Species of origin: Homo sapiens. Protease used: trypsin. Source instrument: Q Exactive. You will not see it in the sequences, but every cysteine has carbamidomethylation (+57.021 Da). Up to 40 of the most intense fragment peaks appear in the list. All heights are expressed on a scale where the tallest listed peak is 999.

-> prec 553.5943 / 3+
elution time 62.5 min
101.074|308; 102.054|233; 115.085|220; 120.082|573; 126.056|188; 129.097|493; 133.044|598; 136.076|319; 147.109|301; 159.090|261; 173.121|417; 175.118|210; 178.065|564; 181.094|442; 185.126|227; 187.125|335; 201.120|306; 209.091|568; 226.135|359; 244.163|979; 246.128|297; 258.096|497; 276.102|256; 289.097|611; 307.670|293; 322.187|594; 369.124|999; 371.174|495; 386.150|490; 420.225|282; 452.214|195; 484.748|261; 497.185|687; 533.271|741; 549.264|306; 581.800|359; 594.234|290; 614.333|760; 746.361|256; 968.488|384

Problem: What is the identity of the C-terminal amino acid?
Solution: K, lysine.

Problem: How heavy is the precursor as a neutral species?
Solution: Taking the proton mass 1.00728 off the m/z and then multiplying by 3 gives 1657.761 Da.

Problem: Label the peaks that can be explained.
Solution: 244.163 (y2 +PK), 614.333 (y5 +PCI), 307.670 (y5++), 968.488 (y8 +PQE), 484.748 (y8++), 533.271 (y9++ +P), 581.800 (y10++ +P), 209.091 (b2 +[-17.0265]-QP), 369.124 (b3 +C), 497.185 (b4 +Q), 594.234 (b5 +P), 371.174 (PCI internal), 386.150 (PCQ internal), 420.225 (QPPP internal), 452.214 (PPQE internal), 549.264 (PPPQE internal), 102.054 (Imm-E), 133.044 (Imm-C(cam))

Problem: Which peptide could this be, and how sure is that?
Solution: [-17.0265]-QPCQPPPQEPCIPK
Confidence in the match: confident

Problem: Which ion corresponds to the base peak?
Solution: At m/z 369.124 the ion is b3, which denotes the first 3 residues (QPC), charge 1+.